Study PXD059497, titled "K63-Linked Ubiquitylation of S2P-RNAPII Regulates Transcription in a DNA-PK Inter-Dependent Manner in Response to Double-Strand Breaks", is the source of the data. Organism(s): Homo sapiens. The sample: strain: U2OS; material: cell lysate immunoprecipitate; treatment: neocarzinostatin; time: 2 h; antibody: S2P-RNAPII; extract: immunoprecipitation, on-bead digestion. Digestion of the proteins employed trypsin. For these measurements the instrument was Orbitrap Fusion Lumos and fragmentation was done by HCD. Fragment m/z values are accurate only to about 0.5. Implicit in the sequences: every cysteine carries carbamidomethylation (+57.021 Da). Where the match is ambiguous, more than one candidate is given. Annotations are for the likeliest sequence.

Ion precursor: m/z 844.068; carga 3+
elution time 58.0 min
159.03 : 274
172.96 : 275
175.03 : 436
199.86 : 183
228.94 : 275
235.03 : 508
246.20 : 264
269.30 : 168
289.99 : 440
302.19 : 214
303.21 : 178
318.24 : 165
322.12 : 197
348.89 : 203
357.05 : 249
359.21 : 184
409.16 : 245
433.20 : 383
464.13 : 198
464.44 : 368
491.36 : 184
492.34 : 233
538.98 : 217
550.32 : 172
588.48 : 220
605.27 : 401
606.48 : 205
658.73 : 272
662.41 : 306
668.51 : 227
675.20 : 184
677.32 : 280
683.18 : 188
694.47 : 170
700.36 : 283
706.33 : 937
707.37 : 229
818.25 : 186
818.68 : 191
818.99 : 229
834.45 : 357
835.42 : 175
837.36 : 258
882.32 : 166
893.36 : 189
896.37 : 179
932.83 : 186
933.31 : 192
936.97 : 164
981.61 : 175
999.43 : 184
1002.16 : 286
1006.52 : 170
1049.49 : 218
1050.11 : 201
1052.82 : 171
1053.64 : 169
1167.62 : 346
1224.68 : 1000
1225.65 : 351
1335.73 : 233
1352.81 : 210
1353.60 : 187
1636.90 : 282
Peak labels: 175.03 (y1); 246.20 (y2); 492.34 (y4); 605.27 (y5); 706.33 (y6); 834.45 (y7); 981.61 (y8); 491.36 (y8^2); 1052.82 (y9); 1167.62 (y10); 1224.68 (y11); 409.16 (y11^3); 1352.81 (y12); 677.32 (y12^2); 818.25 (y15^2); 932.83 (y17^2); 1049.49 (y19^2); 700.36 (y19^3); 318.24 (b2); 433.20 (b3); 896.37 (b7); 289.99 (a2); 159.03 (imm W); 707.37 (y6+i); 835.42 (y7+i); 1225.65 (y11+i)
Possible identities:
1) MWDPHNDPNAQGDAFKTLFVAR [near certain]
Chemical formula: C113H164N32O33S
Calculated monoisotopic mass: 2529.1859 Da
Cleavages seen: 15 of 21
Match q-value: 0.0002
From protein: U1 small nuclear ribonucleoprotein 70 kDa (SNRNP70, P08621)
Location: 88-109
Taxon: Homo sapiens
Neutral mass: 2529.182 Da